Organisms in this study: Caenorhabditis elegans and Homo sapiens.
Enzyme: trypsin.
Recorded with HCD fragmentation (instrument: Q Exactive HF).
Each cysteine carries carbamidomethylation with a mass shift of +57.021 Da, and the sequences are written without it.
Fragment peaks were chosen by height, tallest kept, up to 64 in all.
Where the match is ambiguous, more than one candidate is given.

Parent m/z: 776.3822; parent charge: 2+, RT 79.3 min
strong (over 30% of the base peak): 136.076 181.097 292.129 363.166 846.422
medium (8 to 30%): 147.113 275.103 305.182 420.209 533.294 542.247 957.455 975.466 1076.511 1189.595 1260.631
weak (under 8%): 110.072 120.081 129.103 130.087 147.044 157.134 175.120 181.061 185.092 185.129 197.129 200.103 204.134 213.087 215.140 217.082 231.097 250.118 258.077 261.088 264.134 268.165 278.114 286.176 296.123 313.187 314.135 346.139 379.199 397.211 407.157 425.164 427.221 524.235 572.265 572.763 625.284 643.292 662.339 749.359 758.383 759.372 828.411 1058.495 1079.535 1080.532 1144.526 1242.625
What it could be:
1. YQALTEPSELDTGK, 99%
Modifications: none | Formula: C67H106N16O26 | Theoretical neutral mass: 1550.7464 Da | Bond coverage: 11 of 13 | Protein: Heat shock protein 90 (hsp-90, Q18688) | Residues: 49-62 | Order taken from the database: Y1-Q2, P7-S8
Labelled peaks: 147.113 is y1, 204.134 is y2, 305.182 is y3, 420.209 is y4, 533.294 is y5, 662.339 is y6, 846.422 is y8, 975.466 is y9, 1076.511 is y10, 1189.595 is y11, 1260.631 is y12, 292.129 is b2, 363.166 is b3, 129.103 is y1-H2O, 130.087 is y1-NH3, 828.411 is y8-H2O, 957.455 is y9-H2O, 1058.495 is y10-H2O, 1242.625 is y12-H2O, 275.103 is b2-NH3, 346.139 is b3-NH3, 264.134 is a2, 157.134 is internal AL-CO, 185.092 is internal PS, 185.129 is internal AL, 197.129 is internal LT-H2O, 200.103 is internal QA, 213.087 is internal TE-H2O, 215.140 is internal LT, 217.082 is internal SE, 231.097 is internal TE, 268.165 is internal ALT-H2O, 286.176 is internal ALT, 296.123 is internal EPS-H2O, 313.187 is internal QAL, 314.135 is internal EPS, 427.221 is internal PSEL, 542.247 is internal PSELD, 643.292 is internal PSELDT, 136.076 is immonium Y